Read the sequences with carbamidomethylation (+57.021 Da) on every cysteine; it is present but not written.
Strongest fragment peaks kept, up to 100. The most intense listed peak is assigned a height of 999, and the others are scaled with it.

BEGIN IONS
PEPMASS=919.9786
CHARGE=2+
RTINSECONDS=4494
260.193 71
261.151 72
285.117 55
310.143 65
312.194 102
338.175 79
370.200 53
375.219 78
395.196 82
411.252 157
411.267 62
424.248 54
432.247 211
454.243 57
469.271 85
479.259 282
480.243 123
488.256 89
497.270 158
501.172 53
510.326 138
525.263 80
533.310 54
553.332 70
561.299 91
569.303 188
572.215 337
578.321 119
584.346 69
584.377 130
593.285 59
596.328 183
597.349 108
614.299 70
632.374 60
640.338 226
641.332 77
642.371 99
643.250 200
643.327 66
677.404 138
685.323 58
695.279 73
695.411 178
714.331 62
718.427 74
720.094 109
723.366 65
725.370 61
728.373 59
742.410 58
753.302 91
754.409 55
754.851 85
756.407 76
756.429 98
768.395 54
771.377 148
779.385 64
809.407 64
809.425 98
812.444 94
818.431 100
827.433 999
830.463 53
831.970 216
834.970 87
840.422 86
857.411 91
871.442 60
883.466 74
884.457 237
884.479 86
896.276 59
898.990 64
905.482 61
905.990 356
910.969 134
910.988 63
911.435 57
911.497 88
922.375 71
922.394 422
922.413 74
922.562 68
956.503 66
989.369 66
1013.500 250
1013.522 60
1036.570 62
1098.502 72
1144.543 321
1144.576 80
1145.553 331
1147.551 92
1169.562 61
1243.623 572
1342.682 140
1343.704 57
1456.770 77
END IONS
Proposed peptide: GQPTLVVMELMAHGDLK (firm)
Mods: none | Elemental formula: C80H135N21O24S2 | Monoisotopic mass: 1837.9430 Da | Mass error: -0.2 ppm | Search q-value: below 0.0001 | Protein: Insulin receptor (INSR, P06213) | Protein positions: 1096-1112
Ions assigned: 827.433 is y15 2+, 1243.623 is y11, 1145.553 is y10 iso1, 1144.543 is y10, 479.259 is b5-H2O, 1013.500 is y9, 884.457 is y8, 640.338 is y6, 432.247 is y4, 569.303 is y5, 596.328 is b6, 695.411 is b7, 497.270 is b5, 771.377 is y7, 1342.682 is y12, 510.326 is PTLVV internal, 677.404 is b7-H2O, 910.969 is parent-H2O 2+, 480.243 is b5-NH3, 578.321 is b6-H2O, 818.431 is y15-H2O 2+, 809.425 is b8-NH3, 469.271 is a5, 375.219 is y3, 260.193 is y2, 728.373 is y13 2+

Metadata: organism=Homo sapiens. Proteolytic enzyme: trypsin. Acquisition was done on autoflex.